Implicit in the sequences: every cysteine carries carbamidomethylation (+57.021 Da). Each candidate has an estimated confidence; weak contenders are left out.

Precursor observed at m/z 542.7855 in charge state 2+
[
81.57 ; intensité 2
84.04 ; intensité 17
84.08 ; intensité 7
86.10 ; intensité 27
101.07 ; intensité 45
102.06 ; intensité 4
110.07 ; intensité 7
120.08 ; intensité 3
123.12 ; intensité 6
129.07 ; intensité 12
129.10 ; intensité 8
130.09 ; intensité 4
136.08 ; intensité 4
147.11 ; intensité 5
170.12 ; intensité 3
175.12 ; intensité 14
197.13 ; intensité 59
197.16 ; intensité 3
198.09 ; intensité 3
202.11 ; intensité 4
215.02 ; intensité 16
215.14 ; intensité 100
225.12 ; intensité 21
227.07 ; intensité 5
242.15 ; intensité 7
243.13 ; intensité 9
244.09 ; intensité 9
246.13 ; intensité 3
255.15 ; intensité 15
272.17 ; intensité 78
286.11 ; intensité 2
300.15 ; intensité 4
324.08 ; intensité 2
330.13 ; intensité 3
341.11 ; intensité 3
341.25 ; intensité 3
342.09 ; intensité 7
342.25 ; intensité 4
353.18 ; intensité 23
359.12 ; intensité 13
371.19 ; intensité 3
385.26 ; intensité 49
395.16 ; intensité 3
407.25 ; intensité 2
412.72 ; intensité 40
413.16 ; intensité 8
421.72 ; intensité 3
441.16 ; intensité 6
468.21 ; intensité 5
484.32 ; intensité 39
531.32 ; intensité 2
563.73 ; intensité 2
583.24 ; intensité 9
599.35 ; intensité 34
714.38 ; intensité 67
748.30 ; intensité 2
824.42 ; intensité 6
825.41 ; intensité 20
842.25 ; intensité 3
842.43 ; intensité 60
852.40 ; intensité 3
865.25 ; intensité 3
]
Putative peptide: EIQDDVLPR [0.99]
Elemental formula: C46H77N13O17
Error: +0.4 ppm
Bond coverage: 7 of 8
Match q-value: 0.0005
Source protein: Carnitine O-acetyltransferase YAT2 (YAT2, P40017)
Position in protein: 110-118
Species: Saccharomyces cerevisiae
Measured neutral mass: 1083.556 Da
Order not fixed by the main ion series: E1-I2
Marked peaks: 215.14 (a2), 272.17 (y2), 714.38 (y6), 842.43 (y7), 385.26 (y3), 101.07 (imm(Q)), 412.72 (y7-H2O^2), 484.32 (y4), 599.35 (y5), 86.10 (imm(L/I)), 353.18 (b3-H2O), 225.12 (b2-H2O), 825.41 (y7-NH3), 84.04 (imm(E-H2O)), 255.15 (y2-NH3), 175.12 (y1), 359.12 (int. QDD), 243.13 (b2), 583.24 (b5-H2O), 244.09 (int. QD), 242.15 (int. IQ), 824.42 (y7-H2O), 468.21 (b4-H2O), 102.06 (a1), 330.13 (int. DDV), 371.19 (b3), 421.72 (y7^2)

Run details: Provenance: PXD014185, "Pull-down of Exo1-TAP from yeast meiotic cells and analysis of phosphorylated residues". organism=Saccharomyces cerevisiae. Study of how the Cdc5 kinase phosphorylates the nuclease Exo1 during meiotic recombination in budding yeast. TAP-tagged Exo1 was pulled down from synchronous ndt80-deleted meiotic cells after induction of CDC5, and the gel band was analysed to map phosphorylated residues. The sample: strain: VBD2070; material: meiotic cells; genotype: ndt80 deletion, Exo1-TAP, inducible CDC5; treatment: CDC5 induction; time: 8 h 15 min in meiosis (1 h 15 min after CDC5 induction); medium: sporulation medium; extract: Exo1-TAP pull-down, excised gel band. Digestion of the proteins employed trypsin. Fragmentation: HCD; instrument: Q Exactive HF-X.